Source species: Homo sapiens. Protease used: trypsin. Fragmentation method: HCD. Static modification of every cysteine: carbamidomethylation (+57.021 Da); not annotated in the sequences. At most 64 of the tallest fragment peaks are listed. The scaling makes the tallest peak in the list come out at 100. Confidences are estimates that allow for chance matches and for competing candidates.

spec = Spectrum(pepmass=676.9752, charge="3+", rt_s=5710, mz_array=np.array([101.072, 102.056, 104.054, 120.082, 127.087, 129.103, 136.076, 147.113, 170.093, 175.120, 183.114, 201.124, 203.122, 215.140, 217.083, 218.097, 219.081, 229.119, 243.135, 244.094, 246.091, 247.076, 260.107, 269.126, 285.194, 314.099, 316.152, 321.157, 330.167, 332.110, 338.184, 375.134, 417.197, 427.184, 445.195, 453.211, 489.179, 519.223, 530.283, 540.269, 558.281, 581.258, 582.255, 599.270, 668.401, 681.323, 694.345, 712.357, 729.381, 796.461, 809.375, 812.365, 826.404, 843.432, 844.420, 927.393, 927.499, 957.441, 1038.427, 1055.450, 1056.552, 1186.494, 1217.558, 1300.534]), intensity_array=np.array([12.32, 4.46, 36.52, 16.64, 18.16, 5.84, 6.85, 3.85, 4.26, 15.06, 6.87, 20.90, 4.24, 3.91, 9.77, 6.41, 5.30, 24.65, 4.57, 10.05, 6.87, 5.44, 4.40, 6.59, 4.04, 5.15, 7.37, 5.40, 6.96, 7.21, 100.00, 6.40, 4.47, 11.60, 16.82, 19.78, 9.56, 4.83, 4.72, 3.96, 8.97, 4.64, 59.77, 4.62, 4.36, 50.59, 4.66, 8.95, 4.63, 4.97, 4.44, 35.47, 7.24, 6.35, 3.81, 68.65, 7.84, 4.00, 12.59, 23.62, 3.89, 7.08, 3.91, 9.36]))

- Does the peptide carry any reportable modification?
  Yes - carbamylation on K6.

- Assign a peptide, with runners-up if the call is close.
  LDSELK(carb)NMQDMVEDYR
Conf.: 99%
Next best: none close

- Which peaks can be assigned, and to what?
  175.120 y1 | 338.184 y2 | 453.211 y3 | 582.255 y4 | 681.323 y5 | 812.365 y6 | 927.393 y7 | 1055.450 y8 | 1186.494 y9 | 1300.534 y10 | 229.119 b2 | 316.152 b3 | 445.195 b4 | 558.281 b5 | 729.381 b6 | 843.432 b7 | 1217.558 b10 | 321.157 y2-NH3 | 1038.427 y8-NH3 | 519.223 y8-H2O^2+ | 427.184 b4-H2O | 540.269 b5-H2O | 712.357 b6-NH3 | 826.404 b7-NH3 | 957.441 b8-NH3 | 201.124 a2 | 417.197 a4 | 530.283 a5 | 215.140 int. EL-CO | 217.083 int. SE | 218.097 int. NM-CO | 219.081 int. DM-CO | 243.135 int. EL | 244.094 int. QD | 246.091 int. NM | 247.076 int. DM | 260.107 int. MQ | 285.194 int. LK(carb) | 314.099 int. DSE-H2O | 330.167 int. SEL | 332.110 int. DSE | 375.134 int. MQD | 489.179 int. NMQD | 101.072 immonium Q | 102.056 immonium E | 104.054 immonium M | 136.076 immonium Y

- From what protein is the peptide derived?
  Keratin, type II cytoskeletal 1 (KRT1, P04264), residues 252 to 267.

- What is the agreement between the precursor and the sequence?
  Referenced to the computed m/z of 676.9716, the error is +5.4 ppm.

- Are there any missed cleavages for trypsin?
  No site was missed.

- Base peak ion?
  It is y2 at m/z 338.184: the last 2 residues (YR), charge 1+.